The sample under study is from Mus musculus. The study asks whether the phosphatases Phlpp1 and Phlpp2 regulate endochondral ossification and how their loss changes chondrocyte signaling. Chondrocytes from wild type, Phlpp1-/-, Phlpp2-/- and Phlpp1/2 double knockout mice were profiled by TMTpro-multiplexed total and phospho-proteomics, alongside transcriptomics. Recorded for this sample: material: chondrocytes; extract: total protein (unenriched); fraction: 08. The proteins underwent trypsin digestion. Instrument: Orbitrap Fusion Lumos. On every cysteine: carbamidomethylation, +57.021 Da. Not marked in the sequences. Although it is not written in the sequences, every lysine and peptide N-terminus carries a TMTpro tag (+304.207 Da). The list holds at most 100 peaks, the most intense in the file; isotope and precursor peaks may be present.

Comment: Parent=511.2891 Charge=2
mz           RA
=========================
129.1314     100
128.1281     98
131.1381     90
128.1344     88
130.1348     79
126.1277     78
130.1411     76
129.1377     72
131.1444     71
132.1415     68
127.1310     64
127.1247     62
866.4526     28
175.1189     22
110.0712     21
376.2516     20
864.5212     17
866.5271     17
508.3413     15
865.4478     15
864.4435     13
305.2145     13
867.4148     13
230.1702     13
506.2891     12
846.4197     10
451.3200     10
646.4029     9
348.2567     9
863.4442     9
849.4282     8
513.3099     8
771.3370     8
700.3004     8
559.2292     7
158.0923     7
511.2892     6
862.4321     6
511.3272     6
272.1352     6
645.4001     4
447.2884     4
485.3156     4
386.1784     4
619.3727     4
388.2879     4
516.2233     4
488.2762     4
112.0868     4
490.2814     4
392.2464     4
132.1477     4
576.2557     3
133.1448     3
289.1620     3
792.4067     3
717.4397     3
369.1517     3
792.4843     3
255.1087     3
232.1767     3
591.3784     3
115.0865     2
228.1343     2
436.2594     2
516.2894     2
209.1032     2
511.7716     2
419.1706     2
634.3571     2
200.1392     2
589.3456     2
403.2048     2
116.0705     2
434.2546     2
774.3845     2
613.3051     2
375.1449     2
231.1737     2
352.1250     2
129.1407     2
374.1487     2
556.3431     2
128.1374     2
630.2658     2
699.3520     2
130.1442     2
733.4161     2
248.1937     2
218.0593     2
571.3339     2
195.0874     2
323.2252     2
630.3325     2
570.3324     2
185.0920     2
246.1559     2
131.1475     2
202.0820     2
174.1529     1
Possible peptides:
  SNQAAAR: strong, 90%
PTMs: only the fixed ones
Formula: C35[13C]7H73N13[15N]2O14
Calculated mass: 1020.5637 Da
Matched intensity: 73%
Species: Mus musculus
Precursor neutral mass: 1020.564 Da
Assignments:
- 175.12: y1 +R
- 246.16: y2 +A
- 516.29: y5 +QAA
- 630.33: y6 +N
- 392.25: b1 +S
- 506.29: b2 +N
- 158.09: y1-NH3
- 613.31: y6-NH3
- 488.28: b2-H2O
- 511.29: p²⁺
- 112.09: immonium R-NH3
- 305.21: intact tag
- 126.13: tag reporter
- 127.12: tag reporter
- 127.13: tag reporter
- 128.13: tag reporter
- 128.13: tag reporter
- 128.14: tag reporter
- 129.13: tag reporter
- 129.14: tag reporter
- 129.14: tag reporter
- 130.13: tag reporter
- 130.14: tag reporter
- 130.14: tag reporter
- 131.14: tag reporter
- 131.14: tag reporter
- 131.15: tag reporter
- 132.14: tag reporter
- 132.15: tag reporter
- 133.14: tag reporter